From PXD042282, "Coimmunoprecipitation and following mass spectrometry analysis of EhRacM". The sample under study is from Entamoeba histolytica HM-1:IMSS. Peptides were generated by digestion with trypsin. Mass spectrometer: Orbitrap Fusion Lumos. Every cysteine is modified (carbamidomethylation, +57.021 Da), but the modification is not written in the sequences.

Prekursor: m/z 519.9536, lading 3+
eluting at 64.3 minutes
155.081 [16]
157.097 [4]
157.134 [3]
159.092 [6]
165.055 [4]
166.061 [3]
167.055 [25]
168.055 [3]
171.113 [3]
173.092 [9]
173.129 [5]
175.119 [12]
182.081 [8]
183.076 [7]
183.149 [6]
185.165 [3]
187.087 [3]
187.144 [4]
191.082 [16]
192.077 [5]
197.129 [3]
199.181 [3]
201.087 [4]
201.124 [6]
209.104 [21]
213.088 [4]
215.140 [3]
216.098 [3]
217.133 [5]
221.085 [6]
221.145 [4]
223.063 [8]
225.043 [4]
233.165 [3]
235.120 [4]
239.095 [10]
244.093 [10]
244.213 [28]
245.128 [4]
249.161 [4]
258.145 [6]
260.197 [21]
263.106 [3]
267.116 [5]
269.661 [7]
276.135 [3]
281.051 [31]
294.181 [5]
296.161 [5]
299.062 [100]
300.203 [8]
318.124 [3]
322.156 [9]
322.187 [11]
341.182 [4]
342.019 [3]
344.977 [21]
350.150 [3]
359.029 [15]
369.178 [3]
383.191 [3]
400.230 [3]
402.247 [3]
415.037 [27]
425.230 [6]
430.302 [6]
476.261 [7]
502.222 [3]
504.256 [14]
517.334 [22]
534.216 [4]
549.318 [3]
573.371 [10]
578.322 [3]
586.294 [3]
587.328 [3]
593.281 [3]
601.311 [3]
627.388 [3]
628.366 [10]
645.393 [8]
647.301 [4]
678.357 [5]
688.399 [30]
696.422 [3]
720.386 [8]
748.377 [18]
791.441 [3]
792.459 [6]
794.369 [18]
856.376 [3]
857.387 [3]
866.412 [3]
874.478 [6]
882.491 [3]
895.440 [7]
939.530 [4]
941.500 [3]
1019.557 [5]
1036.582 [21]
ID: EALAHPFFQSGIIK
Posterior probability: 99%
Calculated mass: 1556.8351 Da
Cleavages seen: 10 of 13
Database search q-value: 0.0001
Protein: dual-specificity kinase (EHI_141870, C4LW33)
Order not fixed by the main ion series: E1-A2, L3-A4, I13-K14
Matched peaks: y2 260.197 | y3^2 187.144 | y4 430.302 | y5 517.334 | y6 645.393 | y7 792.459 | y8 939.530 | y9 1036.582 | y10^2 587.328 | b2 201.087 | y6-18 627.388 | y6-17 628.366 | y9-17 1019.557 | y10-18^2 578.322 | b2-18 183.076 | b3-18 296.161 | b5-18 504.256 | b6-18 601.311 | b7-18 748.377 | b8-18 895.440 | a2 173.092 | internal SGI 258.145 | internal LAH 322.187